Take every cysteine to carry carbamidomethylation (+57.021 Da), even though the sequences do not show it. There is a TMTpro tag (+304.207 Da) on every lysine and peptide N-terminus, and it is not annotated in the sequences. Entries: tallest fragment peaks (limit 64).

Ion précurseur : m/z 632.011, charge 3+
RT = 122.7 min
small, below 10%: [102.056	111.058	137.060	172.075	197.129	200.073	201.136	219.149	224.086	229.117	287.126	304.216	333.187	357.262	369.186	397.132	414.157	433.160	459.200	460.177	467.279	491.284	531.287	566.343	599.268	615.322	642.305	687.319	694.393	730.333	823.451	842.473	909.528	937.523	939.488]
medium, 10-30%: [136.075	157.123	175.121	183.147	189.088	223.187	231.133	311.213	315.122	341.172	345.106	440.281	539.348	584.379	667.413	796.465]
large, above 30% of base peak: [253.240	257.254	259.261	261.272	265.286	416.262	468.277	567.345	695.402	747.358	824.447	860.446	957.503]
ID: YVQELPLDTDGALR (confidence 0.99)
Explained intensity: 46%; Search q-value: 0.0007; Observed mass: 1893.011 Da; Residues the ladder does not order: D8-T9, G11-L13
Ions assigned:
ion	m/z
y1	175.121
y4	416.262
y5	531.287
y7	747.358
y8	860.446
y9	957.503
b1	468.277
b2	567.345
b3	695.402
b4	824.447
b5	937.523
y7-NH3	730.333
y9-H2O	939.488
a1	440.281
a2	539.348
a3	667.413
internal-LD	229.117
internal-PLDTDG	599.268
immonium E	102.056
immonium Y	136.075

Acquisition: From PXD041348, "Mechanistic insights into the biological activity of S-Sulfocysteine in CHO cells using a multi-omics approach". In terms of species, the sample is from Cricetulus griseus. The study examines how S-sulfocysteine, a cysteine derivative used in feeds, is taken up and metabolized by antibody-producing CHO-K1 GS cells during a fed-batch process. Cells fed cysteine or S-sulfocysteine were sampled over culture days for metabolomics and TMT-based proteomics. These runs are high-pH fractions of one TMT-multiplexed day-10 proteome sample. The sample: run type: fraction series; strain: CHO-K1 GS; material: cells; extract: tryptic peptides, high pH reversed-phase fraction; fraction: fraction 2. Digestion protease: trypsin. Measured on timsTOF Pro.